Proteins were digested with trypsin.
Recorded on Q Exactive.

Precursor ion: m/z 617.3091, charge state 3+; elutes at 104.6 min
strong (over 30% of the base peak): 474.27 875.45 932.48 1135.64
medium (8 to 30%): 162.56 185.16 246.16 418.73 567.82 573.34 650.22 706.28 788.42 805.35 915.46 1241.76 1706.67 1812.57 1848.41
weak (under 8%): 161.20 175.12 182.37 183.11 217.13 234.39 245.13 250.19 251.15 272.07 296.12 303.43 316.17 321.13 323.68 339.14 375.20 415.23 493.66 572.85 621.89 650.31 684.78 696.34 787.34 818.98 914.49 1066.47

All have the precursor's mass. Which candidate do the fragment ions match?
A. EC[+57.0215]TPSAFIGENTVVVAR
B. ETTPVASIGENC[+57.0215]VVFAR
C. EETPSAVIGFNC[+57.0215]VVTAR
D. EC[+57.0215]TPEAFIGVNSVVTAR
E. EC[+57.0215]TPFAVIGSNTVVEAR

The answer is E, EC[+57.0215]TPFAVIGSNTVVEAR. Matching b and y ions: 2 for A, 2 for B, 2 for C, 2 for D and 10 for E.

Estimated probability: 99%
Labelled peaks: 175.12 = y1, 217.13 = internal PF-CO, 245.13 = internal PF, 246.16 = y2, 272.07 = b2-H2O, 316.17 = internal PFA, 375.20 = y3, 415.23 = internal PFAV, 474.27 = y4, 573.34 = y5, 706.28 = b6, 787.34 = b7-H2O, 788.42 = y7, 805.35 = b7, 875.45 = y8, 915.46 = y9-NH3, 932.48 = y9